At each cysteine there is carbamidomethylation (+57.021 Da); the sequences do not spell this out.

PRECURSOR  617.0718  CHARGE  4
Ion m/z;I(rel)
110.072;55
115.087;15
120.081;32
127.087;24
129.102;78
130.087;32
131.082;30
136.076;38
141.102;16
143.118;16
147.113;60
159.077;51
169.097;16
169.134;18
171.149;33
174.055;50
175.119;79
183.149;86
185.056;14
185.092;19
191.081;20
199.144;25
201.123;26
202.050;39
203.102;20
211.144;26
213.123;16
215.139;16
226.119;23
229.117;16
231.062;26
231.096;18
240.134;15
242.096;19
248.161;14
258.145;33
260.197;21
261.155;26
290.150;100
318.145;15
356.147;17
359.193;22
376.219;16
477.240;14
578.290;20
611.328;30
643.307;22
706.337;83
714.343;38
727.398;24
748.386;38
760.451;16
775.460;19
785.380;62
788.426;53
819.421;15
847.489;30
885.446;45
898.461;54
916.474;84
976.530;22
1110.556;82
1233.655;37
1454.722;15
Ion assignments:
y9 1110.556
y1 175.119
b8 785.380
imm H 110.072
b9 898.461
y7 885.446
b7 714.343
y6 748.386
b2-H2O^2 120.081
y5 611.328
b6 643.307
b2-NH3 240.134
y13 1454.722
Interpretation: KQDEAAAALLAATTPQHHHVAER, 90%
Calculated monoisotopic mass: 2464.2571 Da | Error: +0.4 ppm | Bonds covered: 10 of 22 | Neutral mass: 2464.258 Da | Stretches of unproven order: K1-A6, A11-T14, P15-Q16, H19-E22

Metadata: The study covers Spodoptera frugiperda and Trichoplusia ni. The sample: strain: Sf21; material: cells; extract: tryptic peptides, high pH reversed-phase prefractionated; method: MaxQuant Andromeda peak list, HCD FTMS. Digestion: trypsin. Where isotope peaks gave a fragment's charge, it was converted to its singly charged m/z.